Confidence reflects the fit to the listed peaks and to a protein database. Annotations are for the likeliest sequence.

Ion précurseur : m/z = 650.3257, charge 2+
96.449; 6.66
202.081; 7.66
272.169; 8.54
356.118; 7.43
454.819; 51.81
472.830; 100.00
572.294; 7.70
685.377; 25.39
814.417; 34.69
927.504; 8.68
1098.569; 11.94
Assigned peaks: y2 +PR = 272.169, y4 +WN = 572.294, y5 +I = 685.377, y6 +E = 814.417, y7 +I = 927.504, y9 +GN = 1098.569, b2 +SN = 202.081, b4-NH3 = 356.118
Top hit: SNGNIEIWNPR
Probability: 0.99
Molecular formula: C56H86N18O18 | Calculated mass: 1298.6367 Da | Precursor mass error: +0.1 ppm | Share of listed intensity explained: 41% | Cleavages seen: 6 of 10 | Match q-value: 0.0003 | Protein's organism: Saccharomyces cerevisiae | Measured neutral mass: 1298.637 Da

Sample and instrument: organism=Saccharomyces cerevisiae. Conditions of this sample: strain: BY4741; material: cells; genotype: MAK3-protein A tagged; treatment: bait Mak3p (NatC); extract: IgG affinity purification of translating ribosomes (sel-TRAP). Digestion enzyme: trypsin. The peptide ions were fragmented by HCD; the mass spectrometer was Q Exactive.